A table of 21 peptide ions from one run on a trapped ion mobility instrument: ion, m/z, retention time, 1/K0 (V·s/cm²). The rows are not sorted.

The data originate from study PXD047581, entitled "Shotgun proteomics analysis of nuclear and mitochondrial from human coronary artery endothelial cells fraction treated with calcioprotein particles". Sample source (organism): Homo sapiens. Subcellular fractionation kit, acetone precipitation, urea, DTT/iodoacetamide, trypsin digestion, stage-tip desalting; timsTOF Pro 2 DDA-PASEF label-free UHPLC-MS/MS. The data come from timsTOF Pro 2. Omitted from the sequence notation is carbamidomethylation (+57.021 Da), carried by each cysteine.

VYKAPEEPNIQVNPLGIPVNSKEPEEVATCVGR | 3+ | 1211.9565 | 39.2 min | 1.183
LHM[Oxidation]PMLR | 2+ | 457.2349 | 28.5 min | 0.822
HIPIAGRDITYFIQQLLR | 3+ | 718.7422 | 51.6 min | 0.989
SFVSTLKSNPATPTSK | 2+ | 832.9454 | 18.0 min | 1.100
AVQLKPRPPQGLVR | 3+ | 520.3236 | 17.1 min | 0.839
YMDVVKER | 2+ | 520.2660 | 11.3 min | 0.885
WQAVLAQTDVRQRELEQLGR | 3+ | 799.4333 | 30.2 min | 0.997
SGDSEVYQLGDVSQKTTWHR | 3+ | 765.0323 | 24.0 min | 0.998
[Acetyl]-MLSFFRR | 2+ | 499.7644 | 43.9 min | 0.853
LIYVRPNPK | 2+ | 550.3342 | 12.8 min | 0.933
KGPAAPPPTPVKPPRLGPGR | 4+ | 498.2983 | 17.0 min | 0.878
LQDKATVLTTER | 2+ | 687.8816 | 12.6 min | 0.978
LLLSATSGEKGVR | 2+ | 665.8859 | 16.0 min | 1.028
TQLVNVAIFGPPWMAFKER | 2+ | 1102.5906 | 50.4 min | 1.279
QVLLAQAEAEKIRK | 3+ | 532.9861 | 17.1 min | 0.804
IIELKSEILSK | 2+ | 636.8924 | 25.9 min | 0.959
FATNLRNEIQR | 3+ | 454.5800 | 16.5 min | 0.715
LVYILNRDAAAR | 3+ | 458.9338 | 21.1 min | 0.783
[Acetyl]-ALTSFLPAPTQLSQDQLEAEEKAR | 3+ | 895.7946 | 49.6 min | 1.038
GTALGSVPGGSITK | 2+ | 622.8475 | 20.6 min | 0.898
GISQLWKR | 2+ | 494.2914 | 17.6 min | 0.852